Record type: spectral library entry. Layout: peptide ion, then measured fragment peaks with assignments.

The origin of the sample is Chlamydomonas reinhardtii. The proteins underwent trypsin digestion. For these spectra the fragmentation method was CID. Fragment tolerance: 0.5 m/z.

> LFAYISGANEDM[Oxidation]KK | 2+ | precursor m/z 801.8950
428.3	12	?
429.2	11	?
467.3	13	a4
495.2	11	b4
588.3	14	?
636.4	13	y11++
672.0	30	y12++
687.3	12	?
716.3	18	?
717.4	15	?
745.4	13	y13++
752.3	12	b7
770.0	100	?
780.4	14	y6
783.4	46	?
784.4	58	?
785.3	17	?
792.2	33	?
793.0	47	p-H2O++
845.3	14	?
846.3	22	?
847.4	13	?
885.5	11	?
908.5	26	y8
931.5	14	?
959.5	12	?
960.5	13	?
995.5	66	y9
996.4	21	y9 isotope
1030.5	19	?
1031.6	17	?
1065.7	16	?
1066.5	11	?
1108.5	31	y10
1109.5	11	y10 isotope
1145.5	23	?
1146.5	22	?
1260.6	12	?
1373.7	15	?
1374.7	16	?
ID confidence: high, 99%